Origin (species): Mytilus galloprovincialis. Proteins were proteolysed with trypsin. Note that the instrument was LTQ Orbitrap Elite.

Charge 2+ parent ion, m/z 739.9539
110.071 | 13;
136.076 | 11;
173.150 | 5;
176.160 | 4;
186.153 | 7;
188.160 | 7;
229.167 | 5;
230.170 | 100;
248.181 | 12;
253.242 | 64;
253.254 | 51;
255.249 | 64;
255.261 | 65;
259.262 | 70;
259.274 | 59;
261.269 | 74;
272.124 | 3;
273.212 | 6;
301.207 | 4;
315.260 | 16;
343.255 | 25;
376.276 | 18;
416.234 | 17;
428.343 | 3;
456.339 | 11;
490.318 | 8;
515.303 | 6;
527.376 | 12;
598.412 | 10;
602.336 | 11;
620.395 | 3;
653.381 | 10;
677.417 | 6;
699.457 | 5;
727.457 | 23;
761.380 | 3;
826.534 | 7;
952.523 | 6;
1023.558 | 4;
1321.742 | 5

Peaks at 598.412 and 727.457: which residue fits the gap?
Between the peaks lies a gap of 129.045, matching glutamate (E), for which the residue mass is 129.043.

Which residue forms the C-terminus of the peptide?
K = lysine.

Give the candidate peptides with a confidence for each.
[TMT6plex]-LLAAEVYNK[TMT6plex], 99%

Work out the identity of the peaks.
230.170 tag ion
343.255 b(1)+
727.457 b(5)+
376.276 y(1)+
315.260 a(1)+
527.376 b(3)+
456.339 b(2)+
136.076 Imm-Y
653.381 y(3)+
598.412 b(4)+
490.318 y(2)+
952.523 y(6)+
699.457 a(5)+
1023.558 y(7)+
428.343 a(2)+

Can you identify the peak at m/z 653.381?
mz=653.381; ion=y(3)+; description=the last 3 residues (YNK), charge 1+

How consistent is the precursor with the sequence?
The calculated m/z equals 739.9528; accordingly, the error equals +1.5 ppm.